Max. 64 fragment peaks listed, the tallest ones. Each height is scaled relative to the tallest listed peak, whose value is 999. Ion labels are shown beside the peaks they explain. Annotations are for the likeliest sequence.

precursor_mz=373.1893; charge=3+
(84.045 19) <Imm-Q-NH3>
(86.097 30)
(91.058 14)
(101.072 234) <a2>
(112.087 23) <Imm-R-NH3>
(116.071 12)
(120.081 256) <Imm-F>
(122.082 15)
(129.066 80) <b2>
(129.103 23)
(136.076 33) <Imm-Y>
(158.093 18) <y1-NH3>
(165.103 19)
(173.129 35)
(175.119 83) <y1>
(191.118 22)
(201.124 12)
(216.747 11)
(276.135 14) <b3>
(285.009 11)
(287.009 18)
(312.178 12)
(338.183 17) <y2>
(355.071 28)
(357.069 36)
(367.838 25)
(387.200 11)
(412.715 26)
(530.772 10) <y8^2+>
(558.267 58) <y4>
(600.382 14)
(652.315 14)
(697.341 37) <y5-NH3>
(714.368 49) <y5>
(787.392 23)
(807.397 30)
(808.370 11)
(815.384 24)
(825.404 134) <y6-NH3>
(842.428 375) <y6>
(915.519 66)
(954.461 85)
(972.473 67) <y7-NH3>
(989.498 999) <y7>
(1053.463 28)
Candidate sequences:
1. GAFQRGYYR, probability 99%
Chemical formula: C51H72N16O13
Calculated mass: 1116.5465 Da
Bond coverage: 7 of 8
Protein match: ATP synthase F(0) complex subunit f, mitochondrial (ATP5MF, P56134)
Organism: Homo sapiens
Measured neutral mass: 1116.546 Da

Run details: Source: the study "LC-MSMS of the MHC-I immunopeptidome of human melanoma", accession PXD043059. The biological material was derived from Homo sapiens. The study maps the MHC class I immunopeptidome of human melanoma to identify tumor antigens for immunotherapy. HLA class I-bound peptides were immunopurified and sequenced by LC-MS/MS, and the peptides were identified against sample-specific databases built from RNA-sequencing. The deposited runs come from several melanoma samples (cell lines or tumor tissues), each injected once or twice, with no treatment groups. Sample conditions: extract: MHC class I immunoprecipitated peptides. Digestion: none; peptides measured without protease treatment. The data come from orbitrap.